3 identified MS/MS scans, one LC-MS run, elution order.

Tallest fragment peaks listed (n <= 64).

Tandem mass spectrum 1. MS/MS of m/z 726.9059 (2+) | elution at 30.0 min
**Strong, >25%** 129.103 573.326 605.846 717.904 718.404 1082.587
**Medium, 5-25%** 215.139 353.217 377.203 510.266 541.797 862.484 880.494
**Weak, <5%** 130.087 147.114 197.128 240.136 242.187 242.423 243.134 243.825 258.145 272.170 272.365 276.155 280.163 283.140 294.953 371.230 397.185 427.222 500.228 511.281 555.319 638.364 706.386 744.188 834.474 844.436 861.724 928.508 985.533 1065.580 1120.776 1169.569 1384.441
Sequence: ELKPGGANIPVTEK (99%)
Error: -0.8 ppm
Bond coverage: 8 of 13
Measured neutral mass: 1451.797 Da
Assignments:
129.103: y1-H2O
130.087: y1-NH3
147.114: y1
197.128: internal PV
215.139: a2
242.187: internal LK
243.134: b2
258.145: y2-H2O
276.155: y2
283.140: internal PGGA
353.217: b3-H2O
371.230: b3
377.203: y3
397.185: internal PGGAN
427.222: internal PVTE
510.266: internal PGGANI
541.797: y11++
555.319: y5-H2O
573.326: y5
605.846: y12++
717.904: precursor-H2O++
718.404: precursor-NH3++
862.484: b9-H2O
880.494: b9
928.508: y9
985.533: y10
1082.587: y11

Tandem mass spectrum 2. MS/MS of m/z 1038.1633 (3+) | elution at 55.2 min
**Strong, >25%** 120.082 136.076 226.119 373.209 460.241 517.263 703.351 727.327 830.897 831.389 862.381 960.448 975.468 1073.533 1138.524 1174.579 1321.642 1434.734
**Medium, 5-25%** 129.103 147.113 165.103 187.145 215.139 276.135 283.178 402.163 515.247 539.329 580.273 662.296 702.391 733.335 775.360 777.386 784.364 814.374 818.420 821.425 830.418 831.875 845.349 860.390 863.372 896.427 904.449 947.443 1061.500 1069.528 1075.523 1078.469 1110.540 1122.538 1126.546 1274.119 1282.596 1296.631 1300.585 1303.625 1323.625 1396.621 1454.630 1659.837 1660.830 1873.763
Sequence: VPM(ox)NGFAELYGSNGPQLFTIEQWGSPEK (99%)
Error: +1.1 ppm
Bond coverage: 19 of 27
Measured neutral mass: 3111.468 Da
Assignments:
120.082: F immonium
129.103: y1-H2O
136.076: Y immonium
147.113: y1
187.145: internal TI-CO
215.139: internal TI
226.119: internal PQ
276.135: internal GFA
373.209: y3
460.241: y4
517.263: y5
662.296: b6
703.351: y6
733.335: b7
814.374: y7-NH3
821.425: y14-H2O++
830.418: y14++
831.389: y7
845.349: b8-NH3
862.381: b8
960.448: y8
975.468: b9
1069.528: y19++
1073.533: y9
1138.524: b10
1174.579: y10
1282.596: b12
1303.625: y11-H2O
1321.642: y11
1396.621: b13
1434.734: y12
1659.837: y14
1660.830: y14 isotope

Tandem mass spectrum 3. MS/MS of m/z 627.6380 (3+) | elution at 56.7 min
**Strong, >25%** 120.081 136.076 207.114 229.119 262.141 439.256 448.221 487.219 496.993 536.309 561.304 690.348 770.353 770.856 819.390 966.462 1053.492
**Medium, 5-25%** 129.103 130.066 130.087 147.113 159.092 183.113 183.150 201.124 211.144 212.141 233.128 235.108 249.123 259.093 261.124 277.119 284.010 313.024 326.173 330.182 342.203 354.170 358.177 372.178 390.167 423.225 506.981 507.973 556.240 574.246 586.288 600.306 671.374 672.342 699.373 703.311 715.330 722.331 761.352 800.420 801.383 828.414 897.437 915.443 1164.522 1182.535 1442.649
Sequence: LDLPPYESFEELWDK (99%)
Error: +2.2 ppm
Bond coverage: 13 of 14
Measured neutral mass: 1879.892 Da
Assignments:
120.081: F immonium
129.103: y1-H2O
130.087: y1-NH3
136.076: Y immonium
147.113: y1
159.092: W immonium
183.150: internal LP-CO
201.124: a2
207.114: internal SF-CO
211.144: internal LP
229.119: b2
233.128: internal PY-CO
235.108: internal SF
249.123: internal FE-CO
259.093: internal EE
261.124: internal PY
262.141: y2
277.119: internal FE
326.173: internal DLP
342.203: b3
358.177: internal PPY
372.178: internal EEL
390.167: internal PYE
423.225: internal DLPP
439.256: b4
448.221: y3
487.219: internal PPYE
536.309: b5
561.304: y4
671.374: a6
672.342: y5-H2O
690.348: y5
699.373: b6
761.352: y12-H2O++
770.353: y12++
770.856: y12++ isotope
800.420: a7
801.383: y6-H2O
819.390: y6
828.414: b7
897.437: b8-H2O
915.443: b8
966.462: y7
1053.492: y8
1164.522: y9-H2O
1182.535: y9
1442.649: y11

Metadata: Sample: Homo sapiens. Enzyme: trypsin. The fragments were produced by HCD.